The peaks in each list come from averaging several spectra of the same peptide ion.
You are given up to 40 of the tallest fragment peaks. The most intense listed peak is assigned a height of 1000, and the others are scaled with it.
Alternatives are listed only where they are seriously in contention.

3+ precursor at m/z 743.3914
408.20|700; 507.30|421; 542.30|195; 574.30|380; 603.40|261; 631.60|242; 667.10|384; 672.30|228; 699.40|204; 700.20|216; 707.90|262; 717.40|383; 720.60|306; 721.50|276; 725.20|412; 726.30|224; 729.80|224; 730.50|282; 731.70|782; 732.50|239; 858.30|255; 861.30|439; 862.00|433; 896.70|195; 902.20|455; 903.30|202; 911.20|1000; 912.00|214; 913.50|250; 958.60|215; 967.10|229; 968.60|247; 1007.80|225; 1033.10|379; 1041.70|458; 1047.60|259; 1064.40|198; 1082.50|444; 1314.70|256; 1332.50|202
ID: LTVLSLENYLDAFNQVNFK, very likely
Calculated monoisotopic mass: 2227.1525 Da
Share of listed intensity explained: 47%
Bonds covered: 8 of 18
From protein: Sporulation-specific protein 15 (spo15, Q10411)
Protein positions: 1285-1303
Protein's organism: Schizosaccharomyces pombe
Order taken from the database: L1-T2, V3-S5, L6-L10, F13-Q15, N17-F18
Labelled peaks:
* 408.20 = y3
* 507.30 = y4
* 1082.50 = y9
* 858.30 = y14++
* 1007.80 = y17++
* 574.30 = b10++
* 631.60 = b11++
* 1332.50 = b12
* 667.10 = b12++
* 861.30 = b15++
* 911.20 = b16++
* 1041.70 = b18++
* 1314.70 = b12-H2O
* 731.70 = b13-H2O++

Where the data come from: Taxonomy: Schizosaccharomyces pombe. Fragmented by CID. MS2 resolution: low (0.5 m/z tolerance).